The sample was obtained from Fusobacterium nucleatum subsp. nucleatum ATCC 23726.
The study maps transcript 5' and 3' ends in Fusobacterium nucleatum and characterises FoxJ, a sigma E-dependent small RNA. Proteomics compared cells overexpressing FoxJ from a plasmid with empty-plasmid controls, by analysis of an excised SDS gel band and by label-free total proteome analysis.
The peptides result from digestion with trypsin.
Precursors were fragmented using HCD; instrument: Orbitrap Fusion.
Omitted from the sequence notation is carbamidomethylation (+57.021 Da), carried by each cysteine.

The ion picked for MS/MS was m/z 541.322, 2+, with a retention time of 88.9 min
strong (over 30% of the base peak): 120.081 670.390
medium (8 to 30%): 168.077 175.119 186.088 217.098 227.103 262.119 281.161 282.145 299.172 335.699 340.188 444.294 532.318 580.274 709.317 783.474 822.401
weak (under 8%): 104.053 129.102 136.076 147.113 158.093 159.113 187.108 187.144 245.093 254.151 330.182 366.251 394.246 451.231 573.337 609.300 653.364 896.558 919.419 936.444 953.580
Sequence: QGIIPELVGR
ID confidence: 99%
Modifications: none
Theoretical neutral mass: 1080.6291 Da
From protein: ATP-dependent Clp protease ATP-binding subunit ClpX (clpX, Q8RHJ9)
Precursor neutral mass: 1080.629 Da
Peak identities:
175.119: y1
444.294: y4
573.337: y5
670.390: y6
335.699: y6²⁺
783.474: y7
896.558: y8
953.580: y9
186.088: b2
299.172: b3
653.364: y6-NH3
168.077: b2-H2O
281.161: b3-H2O
282.145: b3-NH3
394.246: b4-H2O
158.093: a2
532.318: precursor-H2O²⁺
227.103: int. PE
340.188: int. IPE
Probable co-eluting peptide: FNLEEFER, charge 2, m/z 542.26; its peaks: b2 262.119, y3 451.231, y4 580.274, y5 709.317, y6 822.401, y7 936.444